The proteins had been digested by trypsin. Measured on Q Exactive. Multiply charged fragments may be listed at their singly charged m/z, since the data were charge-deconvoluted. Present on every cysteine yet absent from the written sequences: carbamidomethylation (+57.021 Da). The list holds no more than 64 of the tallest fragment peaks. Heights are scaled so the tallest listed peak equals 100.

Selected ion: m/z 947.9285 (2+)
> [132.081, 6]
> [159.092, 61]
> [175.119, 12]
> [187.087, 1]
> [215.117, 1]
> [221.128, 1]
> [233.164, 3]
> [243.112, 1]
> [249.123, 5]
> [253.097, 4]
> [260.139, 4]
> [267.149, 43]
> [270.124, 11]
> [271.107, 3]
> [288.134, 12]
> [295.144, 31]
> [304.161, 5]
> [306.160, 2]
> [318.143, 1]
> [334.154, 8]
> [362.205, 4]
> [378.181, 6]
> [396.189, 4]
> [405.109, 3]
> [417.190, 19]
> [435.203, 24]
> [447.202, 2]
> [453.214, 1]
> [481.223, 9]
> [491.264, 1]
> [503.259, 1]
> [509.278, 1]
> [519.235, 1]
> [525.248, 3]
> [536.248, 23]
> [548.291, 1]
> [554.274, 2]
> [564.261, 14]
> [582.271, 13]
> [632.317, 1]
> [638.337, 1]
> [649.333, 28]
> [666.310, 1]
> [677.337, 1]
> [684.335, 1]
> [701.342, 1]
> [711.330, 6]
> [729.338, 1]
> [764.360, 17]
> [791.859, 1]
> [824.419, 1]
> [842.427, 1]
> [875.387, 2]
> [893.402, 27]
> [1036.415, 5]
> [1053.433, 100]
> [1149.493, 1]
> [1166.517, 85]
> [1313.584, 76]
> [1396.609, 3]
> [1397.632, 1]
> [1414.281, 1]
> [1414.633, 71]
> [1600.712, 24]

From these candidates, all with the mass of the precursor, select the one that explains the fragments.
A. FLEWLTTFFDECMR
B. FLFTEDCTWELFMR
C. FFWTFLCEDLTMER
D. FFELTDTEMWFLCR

C

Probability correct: 99%
What each peak is: {"159.09": "imm W", "175.12": "y1", "221.13": "int TF-CO", "249.12": "int TF", "260.14": "int WT-CO", "267.15": "a2", "270.12": "int WT-H2O", "288.13": "int WT", "295.14": "b2", "304.16": "y2", "306.16": "int FW-CO", "334.15": "int FW", "362.21": "int TFL", "405.11": "int CED", "417.19": "y3-H2O", "435.20": "y3", "447.20": "y7^2+", "481.22": "b3", "536.25": "y4", "554.27": "a4", "564.26": "b4-H2O", "582.27": "b4", "649.33": "y5", "701.34": "a5", "711.33": "b5-H2O", "729.34": "b5", "764.36": "y6", "791.86": "y12-H2O^2+", "824.42": "b6-H2O", "842.43": "b6", "875.39": "y7-H2O", "893.40": "y7", "1036.42": "y8-NH3", "1053.43": "y8", "1149.49": "y9-NH3", "1166.52": "y9", "1313.58": "y10", "1414.63": "y11", "1600.71": "y12"}